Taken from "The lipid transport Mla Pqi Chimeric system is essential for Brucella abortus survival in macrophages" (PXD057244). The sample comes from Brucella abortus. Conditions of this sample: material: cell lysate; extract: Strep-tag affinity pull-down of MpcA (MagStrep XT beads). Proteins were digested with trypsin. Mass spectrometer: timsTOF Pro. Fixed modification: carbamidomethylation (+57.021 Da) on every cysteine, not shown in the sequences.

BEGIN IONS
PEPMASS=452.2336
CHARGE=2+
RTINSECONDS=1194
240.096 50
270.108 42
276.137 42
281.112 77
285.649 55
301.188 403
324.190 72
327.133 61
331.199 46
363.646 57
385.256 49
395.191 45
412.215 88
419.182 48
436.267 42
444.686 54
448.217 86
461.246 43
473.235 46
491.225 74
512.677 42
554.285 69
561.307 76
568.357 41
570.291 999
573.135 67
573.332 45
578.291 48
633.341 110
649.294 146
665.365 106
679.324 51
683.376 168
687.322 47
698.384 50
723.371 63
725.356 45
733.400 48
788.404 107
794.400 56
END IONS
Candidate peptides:
  GYLPGDPGK (very high, 99%)
Modifications: none
Molecular formula: C41H62N10O13
Precursor mass error: +3.2 ppm
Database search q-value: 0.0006
From protein: Fructose-1,6-bisphosphatase class 1 (fbp, Q578Z3)
Species: Brucella abortus
Precursor neutral mass: 902.453 Da
Residues the ladder does not order: G1-Y2, G5-D6, P7-K9
Fragment matches:
y3: 301.188
y5: 473.235
y6: 570.291
y6²⁺: 285.649
y7: 683.376
y7-H2O: 665.365
internal PGD: 270.108
internal GDPG: 327.133